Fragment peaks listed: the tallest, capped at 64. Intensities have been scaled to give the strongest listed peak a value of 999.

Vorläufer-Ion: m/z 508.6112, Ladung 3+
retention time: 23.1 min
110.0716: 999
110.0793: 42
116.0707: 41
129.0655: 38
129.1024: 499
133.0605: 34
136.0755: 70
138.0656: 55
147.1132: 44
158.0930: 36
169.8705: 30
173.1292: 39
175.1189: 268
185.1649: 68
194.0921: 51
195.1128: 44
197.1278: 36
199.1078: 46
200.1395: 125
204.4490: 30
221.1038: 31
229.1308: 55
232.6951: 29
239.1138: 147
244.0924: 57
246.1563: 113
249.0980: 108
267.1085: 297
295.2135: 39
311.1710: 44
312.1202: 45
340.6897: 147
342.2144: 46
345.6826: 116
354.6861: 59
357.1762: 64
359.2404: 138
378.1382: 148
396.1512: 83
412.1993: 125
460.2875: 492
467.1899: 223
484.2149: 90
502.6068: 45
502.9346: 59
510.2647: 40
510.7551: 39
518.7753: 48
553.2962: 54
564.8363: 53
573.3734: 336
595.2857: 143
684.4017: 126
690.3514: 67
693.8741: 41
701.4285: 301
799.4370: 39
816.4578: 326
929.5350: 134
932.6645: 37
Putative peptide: HEEAKIDQLTLAR
Estimated probability: 99%
Alternatives: none
Modifications: none
Calculated mass: 1522.8104 Da
Precursor error: +0.9 ppm
Share of listed intensity explained: 75%
Cleavages seen: 12 of 12
Protein's organism: Salmo salar
Peaks accounted for: 110.0716 -> H immonium | 158.0930 -> y(1)-NH3 | 175.1189 -> y(1) | 200.1395 -> int. AK | 229.1308 -> y(2)-NH3 | 239.1138 -> a(2) | 244.0924 -> int. DQ | 246.1563 -> y(2) | 249.0980 -> b(2)-H2O | 267.1085 -> b(2) | 342.2144 -> y(3)-NH3 | 345.6826 -> b(6)-H2O++ | 354.6861 -> b(6)++ | 357.1762 -> int. IDQ | 359.2404 -> y(3) | 378.1382 -> b(3)-H2O | 396.1512 -> b(3) | 412.1993 -> b(7)++ | 460.2875 -> y(4) | 467.1899 -> b(4) | 502.6068 -> parent-H2O+++ | 502.9346 -> parent-NH3+++ | 564.8363 -> y(10)++ | 573.3734 -> y(5) | 595.2857 -> b(5) | 684.4017 -> y(6)-NH3 | 690.3514 -> b(6)-H2O | 693.8741 -> y(12)++ | 701.4285 -> y(6) | 799.4370 -> y(7)-NH3 | 816.4578 -> y(7) | 929.5350 -> y(8)

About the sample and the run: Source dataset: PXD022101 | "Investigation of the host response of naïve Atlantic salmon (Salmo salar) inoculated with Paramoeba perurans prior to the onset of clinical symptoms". The specimen is from Salmo salar. The sample: material: blood serum. Proteolysis was carried out with trypsin. Measured on Q Exactive (HCD).